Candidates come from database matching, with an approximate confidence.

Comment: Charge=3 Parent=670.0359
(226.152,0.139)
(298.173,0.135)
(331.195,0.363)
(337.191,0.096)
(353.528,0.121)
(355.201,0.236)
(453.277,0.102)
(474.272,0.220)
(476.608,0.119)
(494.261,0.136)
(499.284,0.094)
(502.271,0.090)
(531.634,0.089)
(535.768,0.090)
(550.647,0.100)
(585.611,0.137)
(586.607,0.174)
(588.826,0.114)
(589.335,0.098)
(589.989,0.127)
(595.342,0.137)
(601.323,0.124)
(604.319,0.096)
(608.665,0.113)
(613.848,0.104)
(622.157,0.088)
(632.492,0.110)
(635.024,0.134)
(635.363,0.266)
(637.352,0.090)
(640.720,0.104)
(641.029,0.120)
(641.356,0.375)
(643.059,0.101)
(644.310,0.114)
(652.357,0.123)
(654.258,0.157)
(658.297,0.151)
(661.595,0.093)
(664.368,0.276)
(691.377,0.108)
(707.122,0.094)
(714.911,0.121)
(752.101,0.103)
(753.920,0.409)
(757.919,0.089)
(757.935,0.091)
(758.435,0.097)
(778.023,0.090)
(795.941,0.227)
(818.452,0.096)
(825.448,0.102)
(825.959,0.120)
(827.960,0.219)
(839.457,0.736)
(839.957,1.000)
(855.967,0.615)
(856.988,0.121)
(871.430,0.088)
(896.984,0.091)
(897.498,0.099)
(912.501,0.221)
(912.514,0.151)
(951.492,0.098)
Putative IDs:
#1 SPIGFPHKRPHFLYPKS: 0.90
Mods: none
Explained intensity: 46%
Bond coverage: 7 of 16
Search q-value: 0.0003
Organism: Mus musculus
Order taken from the database: P6-L13, P15-S17
Ion assignments: 298.173 = b3 | 331.195 = y3 | 337.191 = b4-H2O | 355.201 = b4 | 474.272 = a5 | 494.261 = y4 | 502.271 = b5 | 589.335 = y5-H2O | 641.029 = y16+++ | 664.368 = prec-NH3+++ | 753.920 = y12++ | 757.919 = b13++ | 818.452 = y13-H2O++ | 839.457 = b14++ | 839.957 = b14++ iso1 | 855.967 = y14++ | 912.501 = y15++

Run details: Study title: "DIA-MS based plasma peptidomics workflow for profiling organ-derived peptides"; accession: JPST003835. This sample is of Mus musculus origin. Digestion enzyme: none used. The spectra were recorded on timsTOF HT.